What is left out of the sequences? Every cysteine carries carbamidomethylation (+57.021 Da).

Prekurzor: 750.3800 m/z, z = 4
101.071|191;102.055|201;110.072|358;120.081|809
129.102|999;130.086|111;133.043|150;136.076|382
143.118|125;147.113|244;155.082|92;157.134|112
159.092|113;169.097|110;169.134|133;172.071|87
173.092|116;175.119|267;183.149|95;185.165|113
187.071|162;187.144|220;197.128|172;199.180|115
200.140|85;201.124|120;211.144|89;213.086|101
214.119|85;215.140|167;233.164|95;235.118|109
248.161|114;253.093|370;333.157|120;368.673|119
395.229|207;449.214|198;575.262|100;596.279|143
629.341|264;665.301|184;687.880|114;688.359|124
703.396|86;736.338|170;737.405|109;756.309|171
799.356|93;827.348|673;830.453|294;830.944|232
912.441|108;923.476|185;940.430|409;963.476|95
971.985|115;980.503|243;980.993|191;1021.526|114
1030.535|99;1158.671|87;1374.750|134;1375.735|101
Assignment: DHPVFCALVNGEGEVTDFLRLPHFTK
Estimated probability: 99%
PTMs: only the fixed ones | Elemental formula: C136H204N36O39S | Calculated mass: 2997.4807 Da | Share of listed intensity explained: 68% | Bonds covered: 16 of 25 | Protein match: Transcription elongation factor SPT6 (SUPT6H, Q7KZ85) | Species: Homo sapiens
Annotated peaks: 129.102 [y1-H2O], 120.081 [immonium F], 827.348 [b7], 940.430 [b8], 253.093 [b2], 110.072 [immonium H], 830.453 [y14^2], 629.341 [y5], 147.113 [y1], 980.503 [y17^2], 395.229 [y3], 102.055 [immonium E], 449.214 [b4], 923.476 [y16^2], 197.128 [internal PV], 756.309 [b6], 187.071 [internal GE], 133.043 [immonium C(cam)], 596.279 [b5], 1374.750 [y11], 169.134 [internal PV-CO], 201.124 [internal VT], 971.985 [y17-NH3^2], 1021.526 [y18-NH3^2], 687.880 [y11^2], 248.161 [y2], 130.086 [y1-NH3], 235.118 [internal HP], 737.405 [y12^2], 912.441 [a8], 575.262 [internal PVFCA], 183.149 [internal LP-CO], 799.356 [a7], 211.144 [internal LP], 1158.671 [y9], 172.071 [internal NG], 214.119 [internal VN]

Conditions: The sample was prepared from Homo sapiens. Sample details: material: peripheral blood mononuclear cells; treatment: inflammatory stimulation plus dexamethasone; extract: nuclear proteins; method: Q Exactive LC-MS/MS. Protein digestion was performed with trypsin. Fragmentation technique: HCD.